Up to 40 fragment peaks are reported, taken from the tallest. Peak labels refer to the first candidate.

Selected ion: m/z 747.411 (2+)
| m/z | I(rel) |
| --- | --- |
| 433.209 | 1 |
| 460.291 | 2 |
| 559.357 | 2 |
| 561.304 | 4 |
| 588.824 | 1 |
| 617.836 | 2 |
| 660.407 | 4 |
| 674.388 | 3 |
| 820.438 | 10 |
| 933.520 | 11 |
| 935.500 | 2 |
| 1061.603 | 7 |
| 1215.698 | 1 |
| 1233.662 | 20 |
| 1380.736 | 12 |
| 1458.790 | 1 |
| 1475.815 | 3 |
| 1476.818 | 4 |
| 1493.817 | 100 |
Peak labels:
433.209	b4
460.291	y4
559.357	y5
561.304	b5
588.824	y10^2+
660.407	y6
674.388	b6
820.438	y7
933.520	y8
1233.662	y11
1380.736	y12
1493.817	p
Putative IDs: {"LFGDKLC[+57.0215]TVATLR": "99%"}
Modifications: carbamidomethylation on C7; Molecular formula: C66H112N18O19S; Matched intensity: 89%; Bonds covered: 9 of 12; Protein match: Albumin (ALB, P02768); Location: 93-105; Species: Homo sapiens; Precursor neutral mass: 1492.807 Da

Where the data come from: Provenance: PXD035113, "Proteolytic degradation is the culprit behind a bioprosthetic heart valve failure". The sample comes from Homo sapiens. For digestion, trypsin was used. Acquisition was done on maXis.